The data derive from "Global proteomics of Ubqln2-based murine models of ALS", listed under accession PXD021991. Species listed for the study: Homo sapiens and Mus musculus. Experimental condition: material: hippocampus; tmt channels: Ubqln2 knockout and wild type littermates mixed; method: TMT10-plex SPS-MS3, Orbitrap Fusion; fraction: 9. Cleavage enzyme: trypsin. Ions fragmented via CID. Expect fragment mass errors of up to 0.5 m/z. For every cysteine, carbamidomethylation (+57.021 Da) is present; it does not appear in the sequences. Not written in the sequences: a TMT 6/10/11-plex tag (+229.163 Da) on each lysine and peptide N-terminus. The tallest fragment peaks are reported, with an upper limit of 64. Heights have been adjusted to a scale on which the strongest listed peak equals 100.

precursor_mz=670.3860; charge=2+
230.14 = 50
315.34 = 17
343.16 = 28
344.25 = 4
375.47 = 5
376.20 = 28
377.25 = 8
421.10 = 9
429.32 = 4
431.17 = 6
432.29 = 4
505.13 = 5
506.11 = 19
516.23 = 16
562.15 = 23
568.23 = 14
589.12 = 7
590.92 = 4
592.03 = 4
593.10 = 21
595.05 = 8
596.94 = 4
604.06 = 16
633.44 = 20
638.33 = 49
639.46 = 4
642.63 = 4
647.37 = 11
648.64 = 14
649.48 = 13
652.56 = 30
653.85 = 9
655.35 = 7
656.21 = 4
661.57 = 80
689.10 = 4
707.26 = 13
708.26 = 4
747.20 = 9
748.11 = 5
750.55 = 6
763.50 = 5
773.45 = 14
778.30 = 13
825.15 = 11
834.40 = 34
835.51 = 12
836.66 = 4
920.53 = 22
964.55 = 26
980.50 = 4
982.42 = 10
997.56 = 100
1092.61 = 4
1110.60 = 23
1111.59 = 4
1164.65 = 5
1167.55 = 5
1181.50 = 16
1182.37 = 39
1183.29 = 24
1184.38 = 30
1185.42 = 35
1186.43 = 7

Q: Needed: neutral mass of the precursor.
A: Mass (neutral) 1338.757 Da, computed as (m/z − 1.00728) × 2.

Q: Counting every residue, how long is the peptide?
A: 8 residues.

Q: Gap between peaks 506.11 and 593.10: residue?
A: Gap of 86.99 observed, consistent with residue mass 87.03 for serine (S).

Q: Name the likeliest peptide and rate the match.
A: IYSNAGEK (confident)

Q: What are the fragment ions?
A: y1 +K (376.20) | y2 +E (505.13) | y3 +G (562.15) | y4 +A (633.44) | y5 +N (747.20) | y6 +S (834.40) | y7 +Y (997.56) | b1 +I (343.16) | b2 +Y (506.11) | b3 +S (593.10) | b4 +N (707.26) | b5 +A (778.30) | b7 +GE (964.55) | y7-17 (980.50) | a1 (315.34) | p-18^2 (661.57) | y1 M+1 (377.25) | b4 M+1 (708.26) | y5 M+1 (748.11)

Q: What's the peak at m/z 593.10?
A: The peak at m/z 593.10 comes from b3, that is, the first 3 residues (IYS), charge 1+.